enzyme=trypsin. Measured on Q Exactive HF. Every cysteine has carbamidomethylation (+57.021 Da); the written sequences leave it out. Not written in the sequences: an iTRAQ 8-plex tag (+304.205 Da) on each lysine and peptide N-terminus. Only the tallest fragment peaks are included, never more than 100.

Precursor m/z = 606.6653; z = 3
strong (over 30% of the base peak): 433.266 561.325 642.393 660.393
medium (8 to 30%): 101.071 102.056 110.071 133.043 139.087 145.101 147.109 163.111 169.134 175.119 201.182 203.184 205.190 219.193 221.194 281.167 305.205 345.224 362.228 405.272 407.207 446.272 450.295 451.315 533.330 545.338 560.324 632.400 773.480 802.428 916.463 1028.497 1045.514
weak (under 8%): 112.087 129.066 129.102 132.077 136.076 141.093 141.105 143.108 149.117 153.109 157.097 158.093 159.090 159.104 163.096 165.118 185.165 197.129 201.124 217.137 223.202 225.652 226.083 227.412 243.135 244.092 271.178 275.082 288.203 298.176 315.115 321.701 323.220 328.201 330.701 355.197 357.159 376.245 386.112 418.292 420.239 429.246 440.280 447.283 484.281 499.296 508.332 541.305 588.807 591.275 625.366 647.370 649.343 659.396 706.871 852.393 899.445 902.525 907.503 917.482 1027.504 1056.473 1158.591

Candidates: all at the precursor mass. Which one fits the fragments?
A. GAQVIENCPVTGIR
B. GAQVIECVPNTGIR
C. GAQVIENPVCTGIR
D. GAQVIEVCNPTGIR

Answer: A (GAQVIENCPVTGIR).

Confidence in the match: 99%
Fragment annotation: Imm-Q (101.071); Imm-E (102.056); Imm-R-NH3 (112.087); Imm-C(cam) (133.043); y1-NH3 (158.093); internal PV-CO (169.134); y1 (175.119); internal PV (197.129); internal VT (201.124); internal EN-H2O (226.083); internal IE (243.135); internal EN (244.092); y2-NH3 (271.178); internal NC (275.082); y2 (288.203); internal PVT (298.176); y6^2 (321.701); y3-NH3 (328.201); y3 (345.224); internal PVTG (355.197); internal CPV (357.159); b1 (362.228); a2 (405.272); y4-NH3 (429.246); b2 (433.266); y4 (446.272); a3 (533.330); y5 (545.338); b3 (561.325); y6-NH3 (625.366); a4 (632.400); y6 (642.393); b4 (660.393); b5 (773.480); y7 (802.428); y8-NH3 (899.445); b6 (902.525); y8 (916.463); y9-H2O (1027.504); y9-NH3 (1028.497); y9 (1045.514); y10 (1158.591)